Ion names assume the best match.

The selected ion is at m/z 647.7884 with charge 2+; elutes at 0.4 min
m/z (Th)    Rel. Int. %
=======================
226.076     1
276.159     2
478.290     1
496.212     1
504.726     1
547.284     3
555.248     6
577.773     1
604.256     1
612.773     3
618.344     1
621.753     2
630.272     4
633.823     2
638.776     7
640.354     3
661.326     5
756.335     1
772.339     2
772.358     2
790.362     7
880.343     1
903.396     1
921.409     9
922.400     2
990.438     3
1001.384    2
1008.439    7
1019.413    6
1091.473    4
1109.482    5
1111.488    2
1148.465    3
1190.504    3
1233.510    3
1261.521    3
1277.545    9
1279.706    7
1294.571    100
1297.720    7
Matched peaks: 276.159: y2 +EK | 547.284: y4 +RD | 661.326: y5 +N | 790.362: y6 +E | 921.409: y7 +M | 1008.439: y8 +S | 504.726: y8²⁺ | 1109.482: y9 +T | 555.248: y9²⁺ | 1019.413: b9 | 1148.465: b10 +E | 772.358: y6-H2O | 903.396: y7-H2O | 990.438: y8-H2O | 496.212: y8-NH3²⁺ | 1091.473: y9-H2O | 638.776: precursor-H2O²⁺ | 1294.571: precursor
Interpretation: ANTSMENRDEK [0.99]
Monoisotopic mass: 1293.5619 Da
Mass error: +0.2 ppm
Intensity explained: 74%
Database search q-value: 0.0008
Stretches of unproven order: A1-N2, R8-D9

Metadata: The biological source of the sample is Adineta vaga. Recorded for this sample: material: whole animal soluble protein extract. Proteolytic enzyme: trypsin. Run on timsTOF Pro.